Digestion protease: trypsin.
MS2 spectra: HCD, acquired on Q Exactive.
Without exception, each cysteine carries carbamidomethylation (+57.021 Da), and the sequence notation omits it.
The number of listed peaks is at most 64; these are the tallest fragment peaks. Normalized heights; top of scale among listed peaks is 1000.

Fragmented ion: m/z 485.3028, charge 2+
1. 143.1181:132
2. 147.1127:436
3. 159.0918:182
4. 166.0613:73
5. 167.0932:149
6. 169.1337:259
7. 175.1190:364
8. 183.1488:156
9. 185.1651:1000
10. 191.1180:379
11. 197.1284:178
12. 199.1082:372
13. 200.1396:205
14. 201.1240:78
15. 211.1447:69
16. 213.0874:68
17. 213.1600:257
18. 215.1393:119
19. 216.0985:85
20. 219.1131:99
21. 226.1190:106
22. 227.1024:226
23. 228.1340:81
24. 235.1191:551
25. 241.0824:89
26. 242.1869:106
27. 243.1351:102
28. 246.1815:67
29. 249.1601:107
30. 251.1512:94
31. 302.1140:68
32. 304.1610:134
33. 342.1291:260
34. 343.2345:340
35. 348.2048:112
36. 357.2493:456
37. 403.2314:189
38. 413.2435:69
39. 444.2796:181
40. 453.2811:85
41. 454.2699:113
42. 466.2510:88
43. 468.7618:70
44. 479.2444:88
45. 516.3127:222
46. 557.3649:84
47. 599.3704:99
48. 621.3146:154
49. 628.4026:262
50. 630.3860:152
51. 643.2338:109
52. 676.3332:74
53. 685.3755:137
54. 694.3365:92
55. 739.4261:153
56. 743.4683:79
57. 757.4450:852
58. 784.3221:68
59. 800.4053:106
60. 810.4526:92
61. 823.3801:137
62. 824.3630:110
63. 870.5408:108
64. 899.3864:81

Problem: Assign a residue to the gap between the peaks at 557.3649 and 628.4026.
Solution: The spacing comes out at 71.0377. That corresponds to alanine (A), residue mass 71.0371.

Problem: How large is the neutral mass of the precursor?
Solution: 968.591 Da, i.e. (m/z − 1.00728) × 2.

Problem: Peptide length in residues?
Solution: It has 9 residues.

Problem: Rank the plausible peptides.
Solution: VIEALSPIK
Reliability: 99%

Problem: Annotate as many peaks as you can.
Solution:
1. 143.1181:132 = n/a
2. 147.1127:436 = y1
3. 159.0918:182 = n/a
4. 166.0613:73 = n/a
5. 167.0932:149 = n/a
6. 169.1337:259 = n/a
7. 175.1190:364 = n/a
8. 183.1488:156 = n/a
9. 185.1651:1000 = a2
10. 191.1180:379 = n/a
11. 197.1284:178 = n/a
12. 199.1082:372 = n/a
13. 200.1396:205 = n/a
14. 201.1240:78 = n/a
15. 211.1447:69 = n/a
16. 213.0874:68 = n/a
17. 213.1600:257 = b2
18. 215.1393:119 = n/a
19. 216.0985:85 = n/a
20. 219.1131:99 = n/a
21. 226.1190:106 = n/a
22. 227.1024:226 = n/a
23. 228.1340:81 = n/a
24. 235.1191:551 = n/a
25. 241.0824:89 = n/a
26. 242.1869:106 = y2-H2O
27. 243.1351:102 = n/a
28. 246.1815:67 = n/a
29. 249.1601:107 = n/a
30. 251.1512:94 = n/a
31. 302.1140:68 = n/a
32. 304.1610:134 = n/a
33. 342.1291:260 = n/a
34. 343.2345:340 = n/a
35. 348.2048:112 = n/a
36. 357.2493:456 = y3
37. 403.2314:189 = n/a
38. 413.2435:69 = b4
39. 444.2796:181 = y4
40. 453.2811:85 = n/a
41. 454.2699:113 = n/a
42. 466.2510:88 = n/a
43. 468.7618:70 = n/a
44. 479.2444:88 = n/a
45. 516.3127:222 = n/a
46. 557.3649:84 = y5
47. 599.3704:99 = n/a
48. 621.3146:154 = n/a
49. 628.4026:262 = y6
50. 630.3860:152 = n/a
51. 643.2338:109 = n/a
52. 676.3332:74 = n/a
53. 685.3755:137 = n/a
54. 694.3365:92 = n/a
55. 739.4261:153 = n/a
56. 743.4683:79 = n/a
57. 757.4450:852 = y7
58. 784.3221:68 = n/a
59. 800.4053:106 = n/a
60. 810.4526:92 = n/a
61. 823.3801:137 = n/a
62. 824.3630:110 = n/a
63. 870.5408:108 = n/a
64. 899.3864:81 = n/a